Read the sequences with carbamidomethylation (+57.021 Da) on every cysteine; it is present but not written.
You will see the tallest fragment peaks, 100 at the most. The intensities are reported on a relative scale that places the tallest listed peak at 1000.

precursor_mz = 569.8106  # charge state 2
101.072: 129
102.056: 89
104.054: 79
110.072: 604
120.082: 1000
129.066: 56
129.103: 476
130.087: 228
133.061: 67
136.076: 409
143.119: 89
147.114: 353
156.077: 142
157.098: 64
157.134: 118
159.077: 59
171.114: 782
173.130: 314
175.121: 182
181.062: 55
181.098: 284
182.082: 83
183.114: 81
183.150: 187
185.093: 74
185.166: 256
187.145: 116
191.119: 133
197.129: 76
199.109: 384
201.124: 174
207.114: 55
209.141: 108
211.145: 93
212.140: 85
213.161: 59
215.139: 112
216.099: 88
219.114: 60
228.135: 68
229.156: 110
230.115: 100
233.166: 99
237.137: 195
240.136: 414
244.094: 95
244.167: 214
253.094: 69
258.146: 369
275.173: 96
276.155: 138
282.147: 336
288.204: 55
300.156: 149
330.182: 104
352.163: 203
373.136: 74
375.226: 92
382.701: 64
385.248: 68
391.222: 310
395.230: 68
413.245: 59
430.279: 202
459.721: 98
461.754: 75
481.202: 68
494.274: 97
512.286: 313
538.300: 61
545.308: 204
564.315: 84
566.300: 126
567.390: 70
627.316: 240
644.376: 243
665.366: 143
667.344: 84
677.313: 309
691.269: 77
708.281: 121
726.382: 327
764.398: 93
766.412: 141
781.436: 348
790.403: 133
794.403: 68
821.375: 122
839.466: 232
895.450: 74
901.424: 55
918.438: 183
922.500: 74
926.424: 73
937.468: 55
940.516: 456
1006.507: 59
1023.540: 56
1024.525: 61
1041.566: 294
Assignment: PTTLVDHVEK - 0.99
Modified residues: none | Molecular formula: C50H83N13O17 | Monoisotopic mass: 1137.6030 Da | Mass error: +3.2 ppm | Share of listed intensity explained: 41% | Bonds covered: 9 of 9 | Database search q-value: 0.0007 | Protein: Acetyl-CoA hydrolase (ACH1, P83773) | Residues: 49-58 | Protein's organism: Candida albicans | Residues the ladder does not order: none
Matched peaks:
102.056  immonium E
110.072  immonium H
129.103  y1-H2O
130.087  y1-NH3
147.114  y1
171.114  a2
181.098  b2-H2O
199.109  b2
258.146  y2-H2O
276.155  y2
282.147  b3-H2O
300.156  b3
352.163  int VDH
375.226  y3
382.701  b7++
385.248  a4
395.230  b4-H2O
413.245  b4
461.754  y8-H2O++
494.274  y4-H2O
512.286  y4
627.316  y5
726.382  y6
764.398  b7
839.466  y7
922.500  y8-H2O
940.516  y8
1041.566  y9

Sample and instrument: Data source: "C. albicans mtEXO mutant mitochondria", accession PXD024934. Sample: Candida albicans. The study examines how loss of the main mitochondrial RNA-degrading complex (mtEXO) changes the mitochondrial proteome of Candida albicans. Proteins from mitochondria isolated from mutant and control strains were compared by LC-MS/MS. Peptides were produced with trypsin as the protease. Spectra were recorded on LTQ Orbitrap Elite using HCD fragmentation.